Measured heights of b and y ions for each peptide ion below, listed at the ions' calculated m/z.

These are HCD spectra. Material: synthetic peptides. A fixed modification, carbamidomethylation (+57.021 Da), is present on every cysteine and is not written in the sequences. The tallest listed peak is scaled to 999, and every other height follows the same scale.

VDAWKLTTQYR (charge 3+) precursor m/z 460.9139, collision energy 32
175.12	110	y1
215.10	230	b2
286.14	30	b3
338.18	90	y2
455.26	260	y7²⁺
466.24	100	y3
472.22	10	b4
548.30	100	y8²⁺
567.29	230	y4
583.82	80	y9²⁺
641.33	230	y10²⁺
668.34	689	y5
781.42	999	y6
909.52	380	y7
1095.59	30	y8

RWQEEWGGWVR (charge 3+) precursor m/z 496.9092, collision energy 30
175.12	100	y1
230.64	20	y3²⁺
236.13	20	b3²⁺
259.15	30	y4²⁺
274.19	130	y2
300.65	20	b4²⁺
343.19	120	b2
380.70	20	y6²⁺
458.21	20	b6²⁺
460.27	90	y3
471.25	220	b3
486.72	30	b7²⁺
517.29	240	y4
574.31	999	y5
600.29	340	b4
729.33	709	b5
760.39	400	y6
889.43	50	y7
915.41	30	b6
1018.47	20	y8
1029.45	20	b8

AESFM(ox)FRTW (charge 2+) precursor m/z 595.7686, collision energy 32
201.09	825	b2
205.10	271	y1
288.12	228	b3
306.14	152	y2
378.68	87	y5²⁺
435.19	22	b4
452.21	195	y6²⁺
462.25	282	y3
495.73	43	y7²⁺
609.31	988	y4
756.35	923	y5
885.39	65	b7
903.42	358	y6
990.45	999	y7
1119.49	43	y8

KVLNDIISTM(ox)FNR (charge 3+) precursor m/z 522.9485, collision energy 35
175.12	280	y1
228.17	40	b2
285.67	40	b5²⁺
289.16	90	y2
292.14	40	y4²⁺
341.25	90	b3
342.21	20	b6²⁺
342.66	70	y5²⁺
386.18	10	y6²⁺
436.23	430	y3
455.30	60	b4
570.32	999	b5
583.27	260	y4
683.41	779	b6
684.31	170	y5
771.35	699	y6
796.49	100	b7
883.52	20	b8
884.43	160	y7

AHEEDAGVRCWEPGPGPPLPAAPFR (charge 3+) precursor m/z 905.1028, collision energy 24
209.10	500	b2
338.15	166	b3
419.24	55	y3
467.19	55	b4
483.28	222	y9²⁺
560.32	278	y11²⁺
582.22	111	b5
637.36	999	y13²⁺
653.25	55	b6
656.28	55	b11²⁺
658.37	222	y6
720.80	500	b12²⁺
769.33	55	b13²⁺
797.84	166	b14²⁺
868.50	111	y8
874.88	166	b16²⁺
923.40	55	b17²⁺
952.98	111	y17²⁺
965.56	166	y9
1022.58	55	y10
1028.47	111	b19²⁺
1031.03	111	y19²⁺
1066.55	166	y20²⁺
1119.63	111	y11
1124.06	111	y21²⁺
1188.58	166	y22²⁺
1253.10	500	y23²⁺
1273.71	278	y13
1440.60	389	b12
1594.67	55	b14

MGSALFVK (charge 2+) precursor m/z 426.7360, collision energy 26
147.11	60	y1
189.07	130	b2
246.18	50	y2
276.10	30	b3
393.25	70	y3
506.33	60	y4
577.37	70	y5
664.40	260	y6
721.42	999	y7

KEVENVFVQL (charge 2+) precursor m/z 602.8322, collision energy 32
132.10	270	y1
258.14	40	b2
260.16	340	y2
300.65	30	b5²⁺
350.19	50	b6²⁺
357.21	100	b3
359.23	40	y3
423.72	40	b7²⁺
486.26	60	b4
600.30	220	b5
699.37	999	b6
846.44	949	b7
945.50	430	b8
1073.56	100	b9

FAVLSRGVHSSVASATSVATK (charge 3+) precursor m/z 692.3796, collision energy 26
147.11	140	y1
219.11	269	b2
248.16	215	y2
318.18	118	b3
319.20	129	y3
418.27	43	y4
484.28	601	b9²⁺
505.30	64	y5
511.28	32	y11²⁺
527.79	440	b10²⁺
571.31	537	b11²⁺
606.35	204	y6
620.84	666	b12²⁺
623.33	311	y13²⁺
656.36	655	b13²⁺
677.38	247	y7
699.88	150	b14²⁺
764.41	623	y8
785.92	64	b16²⁺
822.94	526	y17²⁺
829.44	54	b17²⁺
830.49	311	b8
835.45	999	y9
879.48	483	y18²⁺
914.49	129	b19²⁺
929.01	462	y19²⁺
934.52	226	y10
964.53	140	y20²⁺
965.01	129	b20²⁺
1021.55	258	y11
1108.58	290	y12
1141.61	54	b11

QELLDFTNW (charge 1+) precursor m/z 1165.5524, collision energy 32
205.10	80	y1
258.11	829	b2
319.14	180	y2
371.19	999	b3
420.19	50	y3
484.28	140	b4
599.30	200	b5
746.37	70	b6
847.42	50	b7
961.46	40	b8

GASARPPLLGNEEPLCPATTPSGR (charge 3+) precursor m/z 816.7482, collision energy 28
129.07	20	b2
175.12	40	y1
216.10	20	b3
232.14	10	y2
393.71	110	y8²⁺
416.23	200	y4
443.24	180	b5
473.72	190	y9²⁺
517.27	80	y5
517.79	50	b11²⁺
578.79	370	y11²⁺
582.31	150	b12²⁺
618.32	110	y6
643.31	20	y12²⁺
646.83	130	b13²⁺
689.36	60	y7
695.36	60	b14²⁺
750.43	110	b8
751.90	70	b15²⁺
786.41	999	y8
793.37	10	y15²⁺
831.92	160	b16²⁺
863.51	160	b9
920.53	80	b10
946.44	280	y9
1003.50	30	y19²⁺
1034.57	70	b11
1059.53	60	y10
1156.58	490	y11
1160.59	20	y22²⁺
1163.62	90	b12
1285.62	40	y12
1292.66	400	b13
1502.80	60	b15
1662.83	40	b16

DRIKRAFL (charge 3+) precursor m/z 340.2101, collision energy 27
132.10	554	y1
272.14	205	b2
279.17	60	y2
317.71	24	y5²⁺
335.21	638	b5²⁺
370.73	541	b6²⁺
374.25	36	y6²⁺
385.22	48	b3
444.26	999	b7²⁺
452.30	24	y7²⁺
506.31	144	y4
513.31	48	b4
634.40	84	y5
740.45	12	b6

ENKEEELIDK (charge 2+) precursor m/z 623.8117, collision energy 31
147.11	539	y1
244.09	95	b2
262.14	999	y2
372.19	79	b3
375.22	285	y3
488.31	174	y4
501.23	143	b4
502.27	254	y8²⁺
559.29	174	y9²⁺
617.35	143	y5
630.27	48	b5
746.39	396	y6
759.32	32	b6
872.40	32	b7
875.44	507	y7
985.48	48	b8
1003.53	174	y8

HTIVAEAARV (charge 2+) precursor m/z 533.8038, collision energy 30
118.09	20	y1
239.11	969	b2
274.19	20	y2
345.22	30	y3
352.20	140	b3
416.26	130	y4
451.27	120	b4
475.26	330	b9²⁺
522.30	30	b5
545.30	120	y5
616.34	410	y6
651.35	50	b6
715.41	569	y7
828.49	999	y8
929.54	679	y9